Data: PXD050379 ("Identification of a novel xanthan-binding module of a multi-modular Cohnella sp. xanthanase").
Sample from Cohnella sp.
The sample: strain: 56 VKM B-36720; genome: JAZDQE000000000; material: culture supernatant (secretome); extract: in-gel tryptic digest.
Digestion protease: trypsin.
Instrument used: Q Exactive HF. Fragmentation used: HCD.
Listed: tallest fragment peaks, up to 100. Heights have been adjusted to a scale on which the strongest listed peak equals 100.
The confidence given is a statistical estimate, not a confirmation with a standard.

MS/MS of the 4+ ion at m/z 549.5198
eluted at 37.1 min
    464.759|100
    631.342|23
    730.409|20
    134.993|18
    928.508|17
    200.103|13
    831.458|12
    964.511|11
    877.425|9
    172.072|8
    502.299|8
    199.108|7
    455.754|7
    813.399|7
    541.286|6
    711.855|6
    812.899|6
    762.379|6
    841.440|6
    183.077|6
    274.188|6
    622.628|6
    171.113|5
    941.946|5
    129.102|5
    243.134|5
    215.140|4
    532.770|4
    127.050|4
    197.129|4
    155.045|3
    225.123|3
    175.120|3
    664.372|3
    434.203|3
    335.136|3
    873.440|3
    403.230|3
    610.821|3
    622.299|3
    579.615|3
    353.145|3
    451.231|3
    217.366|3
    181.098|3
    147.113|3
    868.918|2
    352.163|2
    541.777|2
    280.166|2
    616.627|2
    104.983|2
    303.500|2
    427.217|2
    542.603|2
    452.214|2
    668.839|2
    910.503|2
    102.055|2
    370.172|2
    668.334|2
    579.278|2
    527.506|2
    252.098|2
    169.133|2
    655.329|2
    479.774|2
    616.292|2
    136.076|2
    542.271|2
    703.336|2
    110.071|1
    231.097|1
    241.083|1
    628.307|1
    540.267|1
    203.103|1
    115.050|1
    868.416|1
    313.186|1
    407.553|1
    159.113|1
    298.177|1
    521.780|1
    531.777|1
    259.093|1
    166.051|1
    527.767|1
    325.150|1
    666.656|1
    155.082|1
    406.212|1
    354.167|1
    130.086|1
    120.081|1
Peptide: AQIEETTSDFDREKLQER
Assignment confidence: almost certain, 99%
Lower-ranked matches: none close
PTMs: none
Precursor mass error: -0.1 ppm
Bonds covered: 10 of 17
Protein match: Chaperonin GroEL (groL, A0ABT6TC91)
Residues: 349-366
Neutral mass: 2194.050 Da
Matched peaks:
200.10 b_2
877.43 y_14++
813.40 y_13++ isotope
711.86 y_11++
812.90 y_13++
762.38 y_12++
183.08 b_2-NH3
941.95 y_15++
175.12 y_1
610.82 y_9++
868.92 y_14-NH3++
542.60 y_13+++ isotope
668.84 y_10++ isotope
102.06 imm E
668.33 y_10++
479.77 y_7++
542.27 y_13+++
703.34 y_11-NH3++
628.31 y_15+++
868.42 y_14-H2O++
313.19 b_3
407.55 y_9+++
120.08 imm F